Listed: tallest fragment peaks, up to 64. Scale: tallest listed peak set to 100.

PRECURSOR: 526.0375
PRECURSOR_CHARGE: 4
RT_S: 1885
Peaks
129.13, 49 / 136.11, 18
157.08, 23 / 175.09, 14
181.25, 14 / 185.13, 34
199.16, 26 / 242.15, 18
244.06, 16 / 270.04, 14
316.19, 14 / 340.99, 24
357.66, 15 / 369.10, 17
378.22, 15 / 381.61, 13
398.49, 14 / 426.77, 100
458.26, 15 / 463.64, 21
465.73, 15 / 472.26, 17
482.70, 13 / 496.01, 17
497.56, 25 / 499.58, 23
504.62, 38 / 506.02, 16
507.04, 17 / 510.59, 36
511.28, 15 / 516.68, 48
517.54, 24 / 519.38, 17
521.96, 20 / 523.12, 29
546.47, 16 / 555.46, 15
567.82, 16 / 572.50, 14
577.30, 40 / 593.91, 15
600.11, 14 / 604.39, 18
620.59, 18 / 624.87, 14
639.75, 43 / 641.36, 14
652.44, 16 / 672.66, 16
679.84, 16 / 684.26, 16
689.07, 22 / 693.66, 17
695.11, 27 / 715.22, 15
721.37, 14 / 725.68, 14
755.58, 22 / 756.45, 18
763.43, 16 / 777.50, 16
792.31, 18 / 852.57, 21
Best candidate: SPSEAIKPTVAPAPPEKPER
Probability correct: 0.99
Mods: none
Molecular formula: C93H153N25O30
Precursor mass error: -0.3 ppm
Matched intensity: 24%
Cleavages seen: 7 of 19
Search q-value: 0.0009
Marked peaks:
- y7^2, 426.77
- y18^3, 639.75
- b2, 185.13
- y13^2, 695.11
- y6, 755.58
- y7, 852.57
- p-H2O^4, 521.96
- b5, 472.26
- b10^2, 506.02
- y10^2, 546.47
- y1, 175.09

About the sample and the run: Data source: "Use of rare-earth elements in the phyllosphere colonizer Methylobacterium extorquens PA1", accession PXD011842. The sample comes from Methylorubrum extorquens PA1. Conditions of this sample: strain: PA1; material: bacterial cells; setting: in planta (Arabidopsis thaliana phyllosphere). The peptides result from digestion with trypsin. The instrument in this experiment was Orbitrap Fusion; ions were fragmented by HCD. Fragment m/z values are accurate only to about 0.5.